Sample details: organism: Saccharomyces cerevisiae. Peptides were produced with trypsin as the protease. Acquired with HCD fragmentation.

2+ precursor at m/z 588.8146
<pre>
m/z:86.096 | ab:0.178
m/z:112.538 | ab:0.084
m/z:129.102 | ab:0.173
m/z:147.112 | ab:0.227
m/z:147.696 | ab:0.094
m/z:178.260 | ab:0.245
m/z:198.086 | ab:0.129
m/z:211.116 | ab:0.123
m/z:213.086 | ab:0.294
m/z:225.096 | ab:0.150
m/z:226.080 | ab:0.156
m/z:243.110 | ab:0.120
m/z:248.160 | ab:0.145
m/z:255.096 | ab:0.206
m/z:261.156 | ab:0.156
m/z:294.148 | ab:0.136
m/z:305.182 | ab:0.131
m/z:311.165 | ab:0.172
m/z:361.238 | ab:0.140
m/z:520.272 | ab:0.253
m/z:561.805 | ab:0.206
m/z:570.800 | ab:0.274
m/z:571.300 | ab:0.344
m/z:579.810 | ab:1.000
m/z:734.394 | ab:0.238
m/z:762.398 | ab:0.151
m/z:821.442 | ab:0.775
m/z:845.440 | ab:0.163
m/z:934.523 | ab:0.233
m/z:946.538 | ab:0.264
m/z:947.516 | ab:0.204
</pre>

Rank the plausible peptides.
QNLSTINTGTK, 99%

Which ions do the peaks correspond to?
y1 +K = 147.11, y2 +T = 248.16, y3 +G = 305.18, y5 +NT = 520.27, y7 +TI = 734.39, y8 +S = 821.44, y9 +L = 934.52, b2 +QN = 243.11, y1-H2O = 129.10, b2-H2O = 225.10, b2-NH3 = 226.08, precursor-H2O^2 = 579.81, Imm-L/I = 86.10

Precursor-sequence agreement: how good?
A theoretical m/z of 588.8146 puts the error at 0.0 ppm.

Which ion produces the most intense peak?
The peak at m/z 579.810 is the ion precursor-H2O^2, which here means the whole peptide after loss of water.

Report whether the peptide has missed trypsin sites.
The peptide contains none.